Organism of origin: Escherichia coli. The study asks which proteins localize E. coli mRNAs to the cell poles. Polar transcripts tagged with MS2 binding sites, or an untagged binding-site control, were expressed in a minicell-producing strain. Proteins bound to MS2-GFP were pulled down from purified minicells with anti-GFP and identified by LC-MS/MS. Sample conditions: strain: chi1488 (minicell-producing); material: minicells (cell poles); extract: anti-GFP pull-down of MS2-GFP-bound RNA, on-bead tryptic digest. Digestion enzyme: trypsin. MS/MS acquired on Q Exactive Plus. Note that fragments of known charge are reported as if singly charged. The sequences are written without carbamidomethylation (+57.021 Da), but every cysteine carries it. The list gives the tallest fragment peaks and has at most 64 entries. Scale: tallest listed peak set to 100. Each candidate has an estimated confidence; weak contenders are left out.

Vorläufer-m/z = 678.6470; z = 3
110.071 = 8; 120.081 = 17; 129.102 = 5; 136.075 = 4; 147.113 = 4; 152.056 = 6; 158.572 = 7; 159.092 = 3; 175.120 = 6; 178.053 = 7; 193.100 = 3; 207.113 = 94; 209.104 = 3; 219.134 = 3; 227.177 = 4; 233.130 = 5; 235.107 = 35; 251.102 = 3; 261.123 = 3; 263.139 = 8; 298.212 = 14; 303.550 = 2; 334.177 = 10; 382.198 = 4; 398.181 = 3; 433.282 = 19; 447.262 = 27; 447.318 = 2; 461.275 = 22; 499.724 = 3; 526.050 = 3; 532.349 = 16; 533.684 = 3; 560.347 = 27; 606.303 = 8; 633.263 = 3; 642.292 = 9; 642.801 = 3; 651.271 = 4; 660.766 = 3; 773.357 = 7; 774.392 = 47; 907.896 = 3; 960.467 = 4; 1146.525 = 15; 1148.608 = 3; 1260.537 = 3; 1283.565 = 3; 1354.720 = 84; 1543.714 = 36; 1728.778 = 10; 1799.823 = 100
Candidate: SFAGQPYHGEWPAGTCIR
Conf.: confident, 99%
Modifications: only the fixed ones
Elemental formula: C91H128N26O26S
Monoisotopic mass: 2032.9214 Da
Precursor error: -1.1 ppm
Bonds covered: 9 of 17
Neutral mass: 2032.919 Da
What each peak is:
- 175.120: y1
- 606.303: y5
- 774.392: y7
- 960.467: y8
- 1146.525: y10
- 642.292: y11^2
- 1543.714: y13
- 1728.778: y15
- 1799.823: y16
- 235.107: b2
- 1260.537: b11
- 207.113: a2
- 261.123: internal-PY
- 398.181: internal-PYH
- 110.071: imm. H
- 120.081: imm. F
- 136.075: imm. Y
- 159.092: imm. W